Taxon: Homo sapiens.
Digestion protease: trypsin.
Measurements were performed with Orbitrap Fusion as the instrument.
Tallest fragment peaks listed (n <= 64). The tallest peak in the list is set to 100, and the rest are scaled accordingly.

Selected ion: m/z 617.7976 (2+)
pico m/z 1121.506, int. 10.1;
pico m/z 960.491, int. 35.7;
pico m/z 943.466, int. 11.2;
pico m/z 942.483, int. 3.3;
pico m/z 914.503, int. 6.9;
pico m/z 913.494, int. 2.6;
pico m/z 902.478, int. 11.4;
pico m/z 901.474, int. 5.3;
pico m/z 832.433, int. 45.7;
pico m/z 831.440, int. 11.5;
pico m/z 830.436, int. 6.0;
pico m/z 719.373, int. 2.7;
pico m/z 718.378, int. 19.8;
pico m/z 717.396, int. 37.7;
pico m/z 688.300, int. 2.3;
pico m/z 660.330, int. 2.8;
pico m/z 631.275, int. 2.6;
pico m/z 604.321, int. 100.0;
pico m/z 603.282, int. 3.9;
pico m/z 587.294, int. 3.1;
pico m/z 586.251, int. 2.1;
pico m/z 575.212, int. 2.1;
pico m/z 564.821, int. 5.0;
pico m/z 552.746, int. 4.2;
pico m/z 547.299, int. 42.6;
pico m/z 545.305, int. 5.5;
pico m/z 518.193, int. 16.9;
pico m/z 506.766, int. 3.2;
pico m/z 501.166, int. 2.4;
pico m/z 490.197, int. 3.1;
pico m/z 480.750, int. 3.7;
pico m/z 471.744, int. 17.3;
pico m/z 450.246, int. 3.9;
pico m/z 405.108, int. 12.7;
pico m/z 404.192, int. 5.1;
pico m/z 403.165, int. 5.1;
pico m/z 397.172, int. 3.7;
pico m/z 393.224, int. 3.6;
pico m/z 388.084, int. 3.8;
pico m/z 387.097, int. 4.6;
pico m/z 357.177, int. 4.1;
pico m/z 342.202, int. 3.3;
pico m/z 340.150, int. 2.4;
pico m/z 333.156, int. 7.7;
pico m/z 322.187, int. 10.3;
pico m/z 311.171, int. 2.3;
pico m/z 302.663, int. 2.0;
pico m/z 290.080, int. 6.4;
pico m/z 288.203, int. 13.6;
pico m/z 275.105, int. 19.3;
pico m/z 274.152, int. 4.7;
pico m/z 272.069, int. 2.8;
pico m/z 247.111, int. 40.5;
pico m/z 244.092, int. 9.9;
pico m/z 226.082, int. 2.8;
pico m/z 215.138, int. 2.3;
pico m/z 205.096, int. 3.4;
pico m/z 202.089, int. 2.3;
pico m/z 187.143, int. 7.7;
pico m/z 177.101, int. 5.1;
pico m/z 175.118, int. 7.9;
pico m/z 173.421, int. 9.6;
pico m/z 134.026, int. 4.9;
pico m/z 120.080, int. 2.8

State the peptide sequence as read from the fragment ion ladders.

The precursor is at m/z 617.7976, its charge is 2+, and its neutral mass is 1233.581 Da.

y ladder (C-terminus first), start = water + proton (19.018):
y1 175.118: +156.100 = R
y2 322.187: +147.069 = F
y3 393.224: +71.037 = A
y4 450.246: +57.022 = G
y5 547.299: +97.053 = P
y6 604.321: +57.022 = G
y8 832.433: +228.112 = a gap that fits D + L/I, or E + V, or M + P (order open)
y9 960.491: +128.058 = Q
y10 1121.506: +161.015 = C(+58.01)
From the last y ion to the whole peptide (MH+): 113.08 = L/I

For the b series, read from the N-terminus and start from a proton (1.007):
b2 275.105: +274.098 = a gap that fits C(+58.01) + L/I (order open)
b3 403.165: +128.060 = Q
b4 518.193: +115.028 = D
b5 631.275: +113.082 = L/I
b6 688.300: +57.025 = G

Match = LC[Carboxymethyl]QDLGPGAFR, mass (calc.) = 1233.581 Da. Telling L from I takes more than these masses.

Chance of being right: 99%
Assigned peaks: 120.080: imm. F, 175.118: y1, 244.092: internal QD, 247.111: a2, 274.152: y5++, 275.105: b2, 290.080: internal C[Carboxymethyl]Q, 302.663: y6++, 322.187: y2, 357.177: internal QDL, 393.224: y3, 403.165: b3, 405.108: internal C[Carboxymethyl]QD, 450.246: y4, 471.744: y9-H2O++, 480.750: y9++, 490.197: a4, 501.166: b4-NH3, 518.193: b4, 547.299: y5, 552.746: y10-NH3++, 587.294: y6-NH3, 603.282: a5, 604.321: y6, 631.275: b5, 688.300: b6, 832.433: y8, 942.483: y9-H2O, 943.466: y9-NH3, 960.491: y9, 1121.506: y10
Probable second peptide in the scan: GFQALGDAADIR, 2+, precursor 617.31. Ions: 205.096: b2, 288.203: y2, 333.156: b3, 404.192: b4, 545.305: y5, 660.330: y6, 830.436: y8, 901.474: y9